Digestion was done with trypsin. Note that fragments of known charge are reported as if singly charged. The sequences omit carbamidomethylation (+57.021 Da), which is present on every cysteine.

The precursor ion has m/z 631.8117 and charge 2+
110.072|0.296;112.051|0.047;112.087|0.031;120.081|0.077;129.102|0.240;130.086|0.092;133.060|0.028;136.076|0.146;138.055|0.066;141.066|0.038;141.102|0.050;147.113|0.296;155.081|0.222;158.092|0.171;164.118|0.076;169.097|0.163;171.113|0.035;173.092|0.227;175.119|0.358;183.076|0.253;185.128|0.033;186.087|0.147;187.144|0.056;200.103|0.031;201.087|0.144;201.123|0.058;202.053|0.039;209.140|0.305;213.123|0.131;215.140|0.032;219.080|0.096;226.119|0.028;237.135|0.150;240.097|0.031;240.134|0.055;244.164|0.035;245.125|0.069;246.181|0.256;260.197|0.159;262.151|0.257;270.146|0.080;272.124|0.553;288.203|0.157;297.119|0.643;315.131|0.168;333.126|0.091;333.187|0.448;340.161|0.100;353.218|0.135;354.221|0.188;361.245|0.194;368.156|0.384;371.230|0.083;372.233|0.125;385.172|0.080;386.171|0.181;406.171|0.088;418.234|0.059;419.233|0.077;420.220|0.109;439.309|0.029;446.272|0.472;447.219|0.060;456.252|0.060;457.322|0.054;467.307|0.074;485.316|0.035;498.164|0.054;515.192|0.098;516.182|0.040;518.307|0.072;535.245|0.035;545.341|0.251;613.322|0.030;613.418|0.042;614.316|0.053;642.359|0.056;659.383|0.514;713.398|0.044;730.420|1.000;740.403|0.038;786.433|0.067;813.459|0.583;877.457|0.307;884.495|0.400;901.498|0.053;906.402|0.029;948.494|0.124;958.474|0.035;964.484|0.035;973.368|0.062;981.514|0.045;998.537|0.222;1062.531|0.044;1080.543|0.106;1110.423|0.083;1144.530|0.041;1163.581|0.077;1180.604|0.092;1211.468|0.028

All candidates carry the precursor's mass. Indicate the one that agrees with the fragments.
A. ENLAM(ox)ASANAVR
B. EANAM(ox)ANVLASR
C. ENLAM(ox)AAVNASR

The answer is B, EANAM(ox)ANVLASR.

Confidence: very high
Matched peaks:
- 112.087: imm(R-NH3)
- 158.092: y1-NH3
- 173.092: a2
- 175.119: y1
- 183.076: b2-H2O
- 185.128: LA internal
- 186.087: AN internal
- 201.087: b2
- 219.080: AM(ox) internal
- 245.125: y2-NH3
- 262.151: y2
- 297.119: b3-H2O
- 315.131: b3
- 333.187: y3
- 368.156: b4-H2O
- 371.230: VLAS internal
- 386.171: b4
- 446.272: y4
- 515.192: b5-H2O
- 545.341: y5
- 642.359: y6-NH3
- 659.383: y6
- 713.398: y7-NH3
- 730.420: y7
- 813.459: y8-CH4SO
- 877.457: y8
- 884.495: y9-CH4SO
- 948.494: y9
- 998.537: y10-CH4SO
- 1062.531: y10